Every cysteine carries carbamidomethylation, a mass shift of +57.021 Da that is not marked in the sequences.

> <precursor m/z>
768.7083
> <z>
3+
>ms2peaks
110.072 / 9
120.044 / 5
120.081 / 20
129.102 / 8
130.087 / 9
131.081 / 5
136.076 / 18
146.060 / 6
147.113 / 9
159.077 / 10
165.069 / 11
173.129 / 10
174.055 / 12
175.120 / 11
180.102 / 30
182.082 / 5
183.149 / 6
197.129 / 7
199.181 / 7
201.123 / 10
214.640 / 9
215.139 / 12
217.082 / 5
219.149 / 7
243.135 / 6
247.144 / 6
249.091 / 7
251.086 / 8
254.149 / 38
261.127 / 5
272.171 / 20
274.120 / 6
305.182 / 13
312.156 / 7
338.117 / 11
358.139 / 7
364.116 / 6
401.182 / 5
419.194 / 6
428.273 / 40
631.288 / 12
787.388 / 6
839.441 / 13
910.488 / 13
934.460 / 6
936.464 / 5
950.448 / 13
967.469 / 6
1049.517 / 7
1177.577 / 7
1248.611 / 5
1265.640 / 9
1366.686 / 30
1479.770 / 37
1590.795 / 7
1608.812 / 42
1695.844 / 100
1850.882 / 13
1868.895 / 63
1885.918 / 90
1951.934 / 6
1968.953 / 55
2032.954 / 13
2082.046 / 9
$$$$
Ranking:
1) ASLM[Oxidation]W[Trp->Kynurenin]SEITAQVYNFDRPR [90%]
Molecular formula: C101H154N28O32S
Theoretical neutral mass: 2303.1005 Da
Error: +1.1 ppm
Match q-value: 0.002
Observed mass: 2303.103 Da
Labelled peaks:
120.081  immonium F
131.081  a2
136.076  immonium Y
159.077  b2
173.129  internal SL-CO
175.120  y1
197.129  internal IT-H2O
201.123  internal SL
214.640  y3^2
215.139  internal IT
217.082  internal SE
243.135  internal EI
254.149  b3-H2O
261.127  internal LM[Oxidation]
272.171  y2
338.117  internal M[Oxidation]W[Trp->Kynurenin]
401.182  b4-H2O
419.194  b4
428.273  y3
787.388  y6-NH3
934.460  y15-H2O^2
950.448  y7-NH3
967.469  y7
1049.517  y8-NH3
1177.577  y9-NH3
1248.611  y10-NH3
1265.640  y10
1366.686  y11
1479.770  y12
1590.795  y13-H2O
1608.812  y13
1695.844  y14
1868.895  y15-NH3
1885.918  y15
1968.953  y16-CH4SO
2032.954  b17
2082.046  y17-CH4SO

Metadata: The study covers Spodoptera frugiperda and Trichoplusia ni. Sample details: strain: Sf21; material: cells; extract: tryptic peptides, high pH reversed-phase prefractionated; method: MaxQuant Andromeda peak list, HCD FTMS. enzyme=trypsin. Where isotope peaks gave a fragment's charge, it was converted to its singly charged m/z.